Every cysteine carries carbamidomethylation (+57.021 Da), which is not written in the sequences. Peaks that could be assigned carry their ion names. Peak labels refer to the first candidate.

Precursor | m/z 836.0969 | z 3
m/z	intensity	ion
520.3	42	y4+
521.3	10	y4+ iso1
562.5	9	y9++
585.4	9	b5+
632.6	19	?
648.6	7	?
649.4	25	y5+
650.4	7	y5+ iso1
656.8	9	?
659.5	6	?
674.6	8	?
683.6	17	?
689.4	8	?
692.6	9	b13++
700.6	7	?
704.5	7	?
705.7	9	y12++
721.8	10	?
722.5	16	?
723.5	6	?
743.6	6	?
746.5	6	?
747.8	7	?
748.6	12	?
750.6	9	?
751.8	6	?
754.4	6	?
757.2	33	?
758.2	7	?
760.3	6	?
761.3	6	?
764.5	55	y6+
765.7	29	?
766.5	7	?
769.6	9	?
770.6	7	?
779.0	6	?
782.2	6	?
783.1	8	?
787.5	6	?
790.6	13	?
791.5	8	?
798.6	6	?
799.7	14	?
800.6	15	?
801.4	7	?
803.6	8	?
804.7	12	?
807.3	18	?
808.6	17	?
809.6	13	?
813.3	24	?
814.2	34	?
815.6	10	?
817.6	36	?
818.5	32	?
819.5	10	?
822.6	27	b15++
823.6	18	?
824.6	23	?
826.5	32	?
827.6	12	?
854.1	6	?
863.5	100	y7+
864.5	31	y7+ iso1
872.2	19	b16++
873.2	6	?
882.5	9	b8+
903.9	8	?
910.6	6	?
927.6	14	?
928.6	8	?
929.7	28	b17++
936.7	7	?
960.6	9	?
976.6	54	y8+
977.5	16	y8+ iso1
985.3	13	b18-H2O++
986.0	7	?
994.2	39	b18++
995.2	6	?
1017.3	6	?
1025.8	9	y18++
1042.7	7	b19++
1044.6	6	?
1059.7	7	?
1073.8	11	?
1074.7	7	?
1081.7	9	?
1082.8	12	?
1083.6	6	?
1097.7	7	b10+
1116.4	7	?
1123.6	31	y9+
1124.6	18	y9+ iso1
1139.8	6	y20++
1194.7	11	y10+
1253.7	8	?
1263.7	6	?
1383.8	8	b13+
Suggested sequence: IDLDKPTVNTNTAFIVDEPFTR - firm, 99%
Modified residues: none
Formula: C112H176N28O37
Calculated mass: 2505.2751 Da
Mass error: -2.5 ppm
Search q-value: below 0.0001
Source protein: Protein kinase domain-containing protein (A0A8W8MD73)
Position in protein: 353-374
Taxon: Magallana gigas
Residues the ladder does not order: I1-D2, L3-D4, P6-V8, N9-T10, N11-T12, F20-R22

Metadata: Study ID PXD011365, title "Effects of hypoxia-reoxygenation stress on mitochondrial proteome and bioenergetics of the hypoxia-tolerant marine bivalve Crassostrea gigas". The sample was prepared from Magallana gigas. Recorded for this sample: material: gill mitochondria; extract: phosphoprotein-enriched mitochondrial proteins. Enzymatic digestion was performed using trypsin. Expect fragment mass errors of up to 0.5 m/z.